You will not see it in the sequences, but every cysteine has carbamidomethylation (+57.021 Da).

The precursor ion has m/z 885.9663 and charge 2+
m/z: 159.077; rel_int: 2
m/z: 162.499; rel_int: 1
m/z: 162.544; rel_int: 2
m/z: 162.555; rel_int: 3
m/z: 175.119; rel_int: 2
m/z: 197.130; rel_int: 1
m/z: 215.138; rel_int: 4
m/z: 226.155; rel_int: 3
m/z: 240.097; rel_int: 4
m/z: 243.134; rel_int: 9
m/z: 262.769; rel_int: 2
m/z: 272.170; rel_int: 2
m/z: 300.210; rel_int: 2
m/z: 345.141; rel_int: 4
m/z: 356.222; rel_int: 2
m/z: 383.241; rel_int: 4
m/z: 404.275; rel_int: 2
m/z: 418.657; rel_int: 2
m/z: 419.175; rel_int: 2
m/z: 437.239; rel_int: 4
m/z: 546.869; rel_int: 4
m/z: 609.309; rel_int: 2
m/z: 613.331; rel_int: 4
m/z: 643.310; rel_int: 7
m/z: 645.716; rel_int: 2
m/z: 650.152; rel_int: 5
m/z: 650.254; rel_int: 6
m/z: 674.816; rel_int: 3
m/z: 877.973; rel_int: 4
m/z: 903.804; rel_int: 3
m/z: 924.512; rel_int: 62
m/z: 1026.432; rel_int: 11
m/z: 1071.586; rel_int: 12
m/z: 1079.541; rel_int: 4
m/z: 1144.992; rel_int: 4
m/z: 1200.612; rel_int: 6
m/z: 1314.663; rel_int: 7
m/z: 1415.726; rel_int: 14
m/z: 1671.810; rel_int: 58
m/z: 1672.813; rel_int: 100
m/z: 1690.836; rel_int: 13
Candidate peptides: {"ELLTNEFPTLTEHVK": "99%"}
Error: -1.1 ppm | Explained intensity: 33% | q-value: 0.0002 | Observed mass: 1769.918 Da
Fragment ions:
mz,ion
924.512,y8
1415.726,y12
1071.586,y9
243.134,b2
1314.663,y11
1200.612,y10
215.138,a2
383.241,y3
613.331,y5
345.141,int. TNE
356.222,b3

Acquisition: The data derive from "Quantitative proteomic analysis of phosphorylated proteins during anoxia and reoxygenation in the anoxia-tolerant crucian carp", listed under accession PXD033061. Sample organism: Carassius carassius. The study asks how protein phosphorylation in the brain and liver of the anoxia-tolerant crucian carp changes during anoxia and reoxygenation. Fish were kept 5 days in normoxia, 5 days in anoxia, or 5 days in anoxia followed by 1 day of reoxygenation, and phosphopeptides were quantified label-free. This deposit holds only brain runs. Sample details: material: brain; extract: phosphopeptides (TiO2 enrichment). Peptides were produced with trypsin as the protease. Data acquired on Q Exactive.